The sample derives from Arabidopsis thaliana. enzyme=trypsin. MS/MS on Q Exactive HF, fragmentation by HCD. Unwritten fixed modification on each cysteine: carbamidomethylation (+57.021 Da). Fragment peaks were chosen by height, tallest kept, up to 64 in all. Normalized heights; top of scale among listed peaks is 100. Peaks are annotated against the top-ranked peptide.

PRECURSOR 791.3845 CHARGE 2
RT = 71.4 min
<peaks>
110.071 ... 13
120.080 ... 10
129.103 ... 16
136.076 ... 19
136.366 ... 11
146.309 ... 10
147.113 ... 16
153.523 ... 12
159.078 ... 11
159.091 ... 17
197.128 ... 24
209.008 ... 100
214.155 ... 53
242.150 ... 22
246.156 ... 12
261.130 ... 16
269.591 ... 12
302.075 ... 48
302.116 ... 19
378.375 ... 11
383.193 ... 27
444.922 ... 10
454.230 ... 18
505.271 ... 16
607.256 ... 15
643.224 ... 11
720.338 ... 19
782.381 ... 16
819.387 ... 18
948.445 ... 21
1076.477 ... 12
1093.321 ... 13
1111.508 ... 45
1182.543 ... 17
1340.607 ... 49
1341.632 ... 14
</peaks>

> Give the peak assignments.
y1	147.113
y5	607.256
y6	720.338
y8	948.445
y9	1111.508
y10	1182.543
y12	1340.607
b2	242.150
y1-H2O	129.103
b4-NH3	383.193
b5-NH3	454.230
a2	214.155
prec-H2O++	782.381
immonium Y	136.076

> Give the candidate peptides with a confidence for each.
#1 QISAAYEVLSDEEK - near certain, 99%

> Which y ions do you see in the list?
y1, y5, y6, y8, y9, y10 and y12.

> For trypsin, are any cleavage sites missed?
Zero missed sites.

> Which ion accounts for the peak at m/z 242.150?
The signal at m/z 242.150 is annotated b2: the first 2 residues (QI), charge 1+.

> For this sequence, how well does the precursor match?
By calculation the m/z is 791.3858, which means an error of -1.6 ppm.